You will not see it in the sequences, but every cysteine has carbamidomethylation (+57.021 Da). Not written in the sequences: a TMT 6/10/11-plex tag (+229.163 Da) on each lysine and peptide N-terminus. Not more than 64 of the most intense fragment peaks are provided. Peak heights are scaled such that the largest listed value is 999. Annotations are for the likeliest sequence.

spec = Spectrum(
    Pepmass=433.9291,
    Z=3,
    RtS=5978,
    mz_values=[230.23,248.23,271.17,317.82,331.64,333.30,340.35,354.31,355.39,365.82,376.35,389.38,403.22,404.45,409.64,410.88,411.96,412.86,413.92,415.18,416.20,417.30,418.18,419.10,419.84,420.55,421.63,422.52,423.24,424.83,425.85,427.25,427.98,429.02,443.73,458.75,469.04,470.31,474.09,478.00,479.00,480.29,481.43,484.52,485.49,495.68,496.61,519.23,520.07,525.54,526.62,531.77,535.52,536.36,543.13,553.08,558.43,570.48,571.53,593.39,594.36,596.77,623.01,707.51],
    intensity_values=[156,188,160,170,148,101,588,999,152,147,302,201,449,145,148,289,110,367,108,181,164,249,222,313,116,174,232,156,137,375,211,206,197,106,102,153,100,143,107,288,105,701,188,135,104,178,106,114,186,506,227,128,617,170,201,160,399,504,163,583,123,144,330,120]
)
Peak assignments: 333.30 y3; 480.29 y4; 593.39 y5; 365.82 y6++; 570.48 b3; 707.51 b4; 354.31 b4++; 410.88 b5++; 484.52 b6++; 481.43 y4 13C; 571.53 b3 13C; 594.36 y5 13C
First choice: VQLHIFTGR (confidence 90%)
Modified residues: only the fixed ones
Chemical formula: C57[13C]4H99N16[15N]O14
Calculated mass: 1298.7662 Da
Precursor error: -0.6 ppm
Matched intensity: 27%
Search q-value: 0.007
From protein: Zinc finger C3H1 domain-containing protein (ZFC3H1, O60293)
Location: 1485-1493
Order not fixed by the main ion series: V1-L3, T7-R9

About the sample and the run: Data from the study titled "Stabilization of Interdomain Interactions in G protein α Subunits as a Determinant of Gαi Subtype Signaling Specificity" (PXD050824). The sample originates from Homo sapiens. On-bead tryptic digestion of proximity-labeled proteins, TMT 11-plex labeling, high-pH reversed-phase fractionation into eight fractions; nanoLC C18 50 cm, Orbitrap Fusion with multinotch SPS-MS3 quantitation. Cleavage enzyme: trypsin. MS instrument: Orbitrap Fusion | fragmentation: CID. Fragments were measured at unit resolution, so match them within 0.5 m/z.